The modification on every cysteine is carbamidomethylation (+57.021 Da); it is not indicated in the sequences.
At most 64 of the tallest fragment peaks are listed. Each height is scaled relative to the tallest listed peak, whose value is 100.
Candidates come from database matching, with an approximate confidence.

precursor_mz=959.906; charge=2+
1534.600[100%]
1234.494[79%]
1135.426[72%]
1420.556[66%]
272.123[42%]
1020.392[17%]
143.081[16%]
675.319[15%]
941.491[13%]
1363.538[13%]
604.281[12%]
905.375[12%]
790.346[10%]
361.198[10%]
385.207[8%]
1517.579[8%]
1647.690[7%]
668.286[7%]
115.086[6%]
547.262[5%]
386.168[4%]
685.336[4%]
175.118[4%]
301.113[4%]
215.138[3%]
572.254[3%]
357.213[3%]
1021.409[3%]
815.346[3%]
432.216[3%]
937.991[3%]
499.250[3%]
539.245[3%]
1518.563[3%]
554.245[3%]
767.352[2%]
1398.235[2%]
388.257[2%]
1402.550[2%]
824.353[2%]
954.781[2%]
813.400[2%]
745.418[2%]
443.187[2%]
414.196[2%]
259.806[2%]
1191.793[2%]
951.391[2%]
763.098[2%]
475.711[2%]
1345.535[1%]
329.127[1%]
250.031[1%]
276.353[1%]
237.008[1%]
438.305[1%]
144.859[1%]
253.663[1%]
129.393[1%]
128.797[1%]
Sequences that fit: {"AAEINGEVDDDDAGGEWR": "99%"}
Formula: C78H115N23O34
Backbone bonds with an ion: 15 of 17
Source protein: Unconventional myosin-XVIIIa (Myo18a, Q9JMH9)
Organism: Mus musculus
Observed mass: 1917.797 Da
Residues whose order the peaks leave open: G15-E16
Peaks accounted for:
y1+ 175.12
y2+ 361.20
y4+ 547.26
y5+ 604.28
y6+ 675.32
y7+ 790.35
y8+ 905.38
y9+ 1020.39
y10+ 1135.43
y11+ 1234.49
y12+ 1363.54
y13+ 1420.56
y14+ 1534.60
y15+ 1647.69
y15++ 824.35
b2+ 143.08
b3+ 272.12
b4+ 385.21
b5+ 499.25
y12-H2O+ 1345.54
y13-H2O+ 1402.55
y14-NH3+ 1517.58
y15-H2O++ 815.35
b6-NH3+ 539.25
b7-NH3+ 668.29
b8-NH3+ 767.35
a2+ 115.09
a4+ 357.21
precursor-NH3++ 951.39
int(NGE) 301.11
int(EING) 414.20

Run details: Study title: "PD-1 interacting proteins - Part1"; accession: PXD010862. The sample is from Mus musculus. Experimental condition: material: CD4+ effector T cells; extract: Strep-Tactin affinity purification of PD-1 complexes. Proteins were proteolysed with trypsin. The mass spectrometer used for acquisition was Orbitrap Fusion Lumos. Processing: isotope clusters collapsed and converted to charge 1; other peaks left as measured.